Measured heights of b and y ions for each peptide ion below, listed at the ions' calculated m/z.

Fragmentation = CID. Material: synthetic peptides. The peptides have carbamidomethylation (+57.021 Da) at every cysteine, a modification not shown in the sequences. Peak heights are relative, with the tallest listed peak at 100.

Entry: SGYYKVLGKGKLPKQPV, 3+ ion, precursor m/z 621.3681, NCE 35
- 1519.900=1 [b14]
- 1294.752=3 [b12]
- 1263.815=1 [y12]
- 1181.668=1 [b11]
- 1164.746=1 [y11]
- 1053.573=1 [b10]
- 1051.662=1 [y10]
- 996.551=5 [b9]
- 994.641=1 [y9]
- 888.033=1 [y16(2+)]
- 873.009=2 [b16(2+)]
- 868.456=4 [b8]
- 866.546=5 [y8]
- 859.522=3 [y15(2+)]
- 824.483=100 [b15(2+)]
- 811.435=9 [b7]
- 809.524=5 [y7]
- 777.990=15 [y14(2+)]
- 760.453=29 [b14(2+)]
- 698.351=6 [b6]
- 696.458=11 [y13(2+)]
- 696.406=11 [b13(2+)]
- 681.429=9 [y6]
- 647.880=9 [b12(2+)]
- 632.411=2 [y12(2+)]
- 599.282=6 [b5]
- 591.338=17 [b11(2+)]
- 582.877=9 [y11(2+)]
- 568.345=22 [y5]
- 527.290=4 [b10(2+)]
- 526.335=18 [y10(2+)]
- 471.293=3 [y4]
- 471.187=3 [b4]
- 434.732=1 [b8(2+)]
- 433.777=3 [y8(2+)]
- 406.221=1 [b7(2+)]
- 405.266=1 [y7(2+)]
- 343.198=3 [y3]
- 341.218=3 [y6(2+)]
- 308.124=5 [b3]
- 300.145=1 [b5(2+)]
- 236.150=1 [y4(2+)]
- 215.139=35 [y2]

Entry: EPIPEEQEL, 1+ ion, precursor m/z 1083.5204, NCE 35
- 954.478=1 [y8]
- 952.426=8 [b8]
- 857.425=5 [y7]
- 823.383=4 [b7]
- 744.341=100 [y6]
- 695.325=1 [b6]
- 647.288=1 [y5]
- 566.282=1 [b5]
- 518.246=1 [y4]
- 437.239=1 [b4]
- 389.203=1 [y3]
- 340.187=1 [b3]

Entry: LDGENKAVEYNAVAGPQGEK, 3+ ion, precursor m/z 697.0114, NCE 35
- 1474.717=1 [b14]
- 1403.680=1 [b13]
- 1361.670=1 [y13]
- 1304.612=2 [b12]
- 1262.601=1 [y12]
- 1233.575=1 [b11]
- 1133.559=1 [y11]
- 1119.532=2 [b10]
- 988.471=1 [y19(2+)]
- 971.961=8 [b19(2+)]
- 970.495=5 [y10]
- 956.468=6 [b9]
- 907.439=2 [b18(2+)]
- 902.447=1 [y17(2+)]
- 878.929=9 [b17(2+)]
- 856.452=9 [y9]
- 827.426=9 [b8]
- 785.415=32 [y8]
- 780.904=1 [y15(2+)]
- 766.373=17 [b15(2+)]
- 737.862=71 [b14(2+)]
- 728.357=9 [b7]
- 716.857=1 [y14(2+)]
- 702.344=4 [b13(2+)]
- 686.347=74 [y7]
- 681.338=3 [y13(2+)]
- 657.320=5 [b6]
- 652.810=64 [b12(2+)]
- 631.804=3 [y12(2+)]
- 617.291=17 [b11(2+)]
- 615.310=100 [y6]
- 567.283=4 [y11(2+)]
- 560.269=6 [b10(2+)]
- 558.288=18 [y5]
- 529.225=1 [b5]
- 485.751=2 [y10(2+)]
- 461.235=1 [y4]
- 415.182=1 [b4]
- 414.217=1 [b8(2+)]
- 393.211=4 [y8(2+)]
- 343.677=1 [y7(2+)]
- 333.177=3 [y3]
- 329.164=1 [b6(2+)]
- 308.158=1 [y6(2+)]
- 286.140=1 [b3]
- 279.648=1 [y5(2+)]
- 276.155=1 [y2]
- 231.121=1 [y4(2+)]
- 229.118=1 [b2]

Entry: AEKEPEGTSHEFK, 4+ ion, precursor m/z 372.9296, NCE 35
- 1031.479=1 [y9]
- 934.427=1 [y8]
- 842.389=1 [b8]
- 805.384=1 [y7]
- 748.362=1 [y6]
- 741.341=1 [b7]
- 709.333=1 [y12(2+)]
- 684.320=1 [b6]
- 671.799=1 [b12(2+)]
- 647.315=2 [y5]
- 644.812=1 [y11(2+)]
- 598.265=1 [b11(2+)]
- 580.765=3 [y10(2+)]
- 560.283=1 [y4]
- 555.277=1 [b5]
- 533.744=1 [b10(2+)]
- 516.243=9 [y9(2+)]
- 467.717=100 [y8(2+)]
- 465.214=1 [b9(2+)]
- 458.225=5 [b4]
- 448.202=3 [b12(3+)]
- 430.210=3 [y11(3+)]
- 423.224=3 [y3]
- 421.698=1 [b8(2+)]
- 387.512=1 [y10(3+)]
- 374.685=1 [y6(2+)]
- 356.165=3 [b10(3+)]
- 344.498=1 [y9(3+)]
- 329.182=6 [b3]
- 324.161=3 [y5(2+)]
- 294.181=9 [y2]
- 280.645=2 [y4(2+)]
- 278.142=2 [b5(2+)]
- 250.126=1 [y6(3+)]
- 212.116=1 [y3(2+)]
- 201.087=14 [b2]
- 187.432=1 [y4(3+)]
- 165.095=1 [b3(2+)]
- 147.594=1 [y2(2+)]
- 147.113=1 [y1]

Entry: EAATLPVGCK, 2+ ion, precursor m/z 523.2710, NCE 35
- 916.492=2 [y9]
- 899.429=1 [b9]
- 845.455=8 [y8]
- 774.418=10 [y7]
- 739.398=1 [b8]
- 682.377=1 [b7]
- 673.370=21 [y6]
- 560.286=100 [y5]
- 486.256=10 [b5]
- 463.233=3 [y4]
- 458.750=1 [y9(2+)]
- 423.231=8 [y8(2+)]
- 387.713=4 [y7(2+)]
- 373.172=3 [b4]
- 364.165=9 [y3]
- 337.189=8 [y6(2+)]
- 307.143=1 [y2]
- 280.647=1 [y5(2+)]
- 272.124=2 [b3]
- 201.087=2 [b2]

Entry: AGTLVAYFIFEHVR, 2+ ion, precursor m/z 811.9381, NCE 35
- 1448.757=10 [b13]
- 1393.763=3 [y11]
- 1349.689=6 [b12]
- 1280.679=27 [y10]
- 1212.630=4 [b11]
- 1181.610=100 [y9]
- 1110.573=93 [y8]
- 1083.587=9 [b10]
- 947.510=91 [y7]
- 936.519=11 [b9]
- 823.435=4 [b8]
- 800.441=35 [y6]
- 776.420=17 [y13(2+)]
- 747.909=9 [y12(2+)]
- 697.385=9 [y11(2+)]
- 687.357=69 [y5]
- 675.348=4 [b12(2+)]
- 640.843=25 [y10(2+)]
- 591.309=14 [y9(2+)]
- 555.790=2 [y8(2+)]
- 540.289=41 [y4]
- 513.303=9 [b6]
- 474.259=3 [y7(2+)]
- 442.266=11 [b5]
- 411.246=23 [y3]
- 343.198=10 [b4]
- 274.187=6 [y2]
- 230.114=1 [b3]

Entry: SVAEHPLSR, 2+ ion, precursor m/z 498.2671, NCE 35
- 908.495=1 [y8]
- 821.415=3 [b8]
- 809.426=38 [y7]
- 738.389=11 [y6]
- 734.383=7 [b7]
- 621.299=2 [b6]
- 609.347=42 [y5]
- 524.246=26 [b5]
- 472.288=83 [y4]
- 454.751=9 [y8(2+)]
- 411.211=1 [b8(2+)]
- 405.217=100 [y7(2+)]
- 387.187=10 [b4]
- 375.235=3 [y3]
- 369.698=7 [y6(2+)]
- 367.695=1 [b7(2+)]
- 311.153=1 [b6(2+)]
- 305.177=21 [y5(2+)]
- 262.151=4 [y2]
- 258.145=8 [b3]
- 236.648=1 [y4(2+)]
- 187.108=13 [b2]
- 175.119=3 [y1]

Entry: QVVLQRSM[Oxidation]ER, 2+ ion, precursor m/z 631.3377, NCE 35
- 1133.609=5 [y9]
- 1087.556=100 [b9]
- 1034.541=4 [y8]
- 958.514=25 [b8]
- 935.473=5 [y7]
- 822.389=8 [y6]
- 811.478=17 [b7]
- 724.446=26 [b6]
- 694.330=5 [y5]
- 568.345=13 [b5]
- 567.308=20 [y9(2+)]
- 544.282=46 [b9(2+)]
- 538.229=36 [y4]
- 517.774=14 [y8(2+)]
- 468.240=9 [y7(2+)]
- 451.197=15 [y3]
- 440.287=7 [b4]
- 411.698=8 [y6(2+)]
- 406.243=4 [b7(2+)]
- 362.727=1 [b6(2+)]
- 327.203=24 [b3]
- 304.162=7 [y2]
- 228.134=22 [b2]

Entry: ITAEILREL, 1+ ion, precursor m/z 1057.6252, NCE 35
- 944.541=100 [y8]
- 926.531=38 [b8]
- 843.493=8 [y7]
- 797.488=41 [b7]
- 772.456=2 [y6]
- 643.414=37 [y5]
- 641.387=5 [b6]
- 530.330=8 [y4]
- 528.303=12 [b5]
- 417.246=3 [y3]
- 415.219=10 [b4]

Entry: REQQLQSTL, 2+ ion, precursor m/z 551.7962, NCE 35
- 971.490=7 [b8]
- 946.484=1 [y8]
- 870.443=30 [b7]
- 817.441=2 [y7]
- 783.411=100 [b6]
- 689.383=4 [y6]
- 655.352=53 [b5]
- 561.324=9 [y5]
- 542.268=12 [b4]
- 486.249=73 [b8(2+)]
- 448.240=27 [y4]
- 435.725=6 [b7(2+)]
- 414.210=9 [b3]
- 392.209=15 [b6(2+)]
- 328.180=1 [b5(2+)]
- 320.182=29 [y3]
- 286.151=3 [b2]
- 271.638=1 [b4(2+)]
- 233.150=16 [y2]

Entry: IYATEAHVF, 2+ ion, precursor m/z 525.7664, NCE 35
- 937.441=8 [y8]
- 885.446=4 [b8]
- 786.378=3 [b7]
- 774.378=100 [y7]
- 703.341=22 [y6]
- 649.319=1 [b6]
- 602.293=7 [y5]
- 578.282=4 [b5]
- 473.251=11 [y4]
- 469.224=3 [y8(2+)]
- 449.239=3 [b4]
- 443.227=8 [b8(2+)]
- 402.214=3 [y3]
- 393.693=1 [b7(2+)]
- 387.693=1 [y7(2+)]
- 352.174=1 [y6(2+)]
- 348.192=10 [b3]
- 277.155=37 [b2]
- 265.155=1 [y2]
- 237.129=1 [y4(2+)]
- 166.086=2 [y1]

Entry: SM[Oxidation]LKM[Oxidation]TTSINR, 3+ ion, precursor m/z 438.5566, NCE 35
- 912.417=1 [b8]
- 838.409=1 [y7]
- 825.384=2 [b7]
- 724.337=4 [b6]
- 691.373=4 [y6]
- 623.289=4 [b5]
- 613.815=3 [y10(2+)]
- 590.326=12 [y5]
- 570.275=5 [b10(2+)]
- 540.298=33 [y9(2+)]
- 513.254=5 [b9(2+)]
- 489.278=100 [y4]
- 483.755=15 [y8(2+)]
- 476.254=16 [b4]
- 456.712=8 [b8(2+)]
- 413.196=49 [b7(2+)]
- 402.246=29 [y3]
- 362.672=11 [b6(2+)]
- 348.159=12 [b3]
- 346.190=4 [y6(2+)]
- 312.148=5 [b5(2+)]
- 295.666=3 [y5(2+)]
- 289.162=12 [y2]
- 245.143=6 [y4(2+)]
- 238.631=1 [b4(2+)]
- 235.075=14 [b2]
- 175.119=4 [y1]